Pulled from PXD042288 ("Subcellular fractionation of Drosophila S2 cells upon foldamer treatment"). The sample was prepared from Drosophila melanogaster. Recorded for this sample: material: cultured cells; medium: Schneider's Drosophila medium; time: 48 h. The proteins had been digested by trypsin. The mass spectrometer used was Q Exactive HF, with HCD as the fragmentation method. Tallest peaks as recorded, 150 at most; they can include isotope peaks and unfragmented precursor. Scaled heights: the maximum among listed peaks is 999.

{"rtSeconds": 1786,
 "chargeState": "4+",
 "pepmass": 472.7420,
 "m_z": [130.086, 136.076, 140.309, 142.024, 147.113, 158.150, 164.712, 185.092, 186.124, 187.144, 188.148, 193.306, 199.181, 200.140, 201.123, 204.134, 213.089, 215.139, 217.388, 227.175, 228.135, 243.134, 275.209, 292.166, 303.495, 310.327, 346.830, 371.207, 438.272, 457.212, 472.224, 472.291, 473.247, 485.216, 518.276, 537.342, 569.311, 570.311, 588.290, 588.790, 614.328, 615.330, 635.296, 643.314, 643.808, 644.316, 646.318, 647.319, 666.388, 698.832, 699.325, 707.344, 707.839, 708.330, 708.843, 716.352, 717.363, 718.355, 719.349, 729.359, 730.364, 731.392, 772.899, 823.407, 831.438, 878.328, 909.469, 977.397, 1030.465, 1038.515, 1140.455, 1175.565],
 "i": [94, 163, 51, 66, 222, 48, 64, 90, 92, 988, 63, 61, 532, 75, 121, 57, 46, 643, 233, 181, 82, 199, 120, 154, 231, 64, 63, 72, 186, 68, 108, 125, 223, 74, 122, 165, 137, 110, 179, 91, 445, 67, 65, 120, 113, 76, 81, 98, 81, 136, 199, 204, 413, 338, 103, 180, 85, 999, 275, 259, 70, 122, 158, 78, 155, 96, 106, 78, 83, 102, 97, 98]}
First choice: LETLQQHENEEVYKK, secure
PTMs: none | Calculated monoisotopic mass: 1886.9374 Da | Explained intensity: 31% | Bonds covered: 11 of 14 | From protein: Importin subunit alpha (Pen, P52295) | Position in protein: 463-477 | Taxon: Drosophila melanogaster | Neutral mass: 1886.939 Da
Explained peaks:
130.09: y1-17
136.08: imm Y
147.11: y1
215.14: a2
243.13: b2
275.21: y2
438.27: y3
537.34: y4
588.29: y9^2
588.79: y9^2 iso1
643.31: y10-18^2
643.81: y10-17^2
666.39: y5
707.34: y11-18^2
707.84: y11-17^2
716.35: y11^2
772.90: y12^2
823.41: y13^2
909.47: y7
1038.52: y8
1175.57: y9
Probable second peptide in the scan: LIAEFHSK, 2+, precursor 472.76. Ions: b2 227.18, y3 371.21, y4 518.28, y5 647.32, y6 718.36, y7 831.44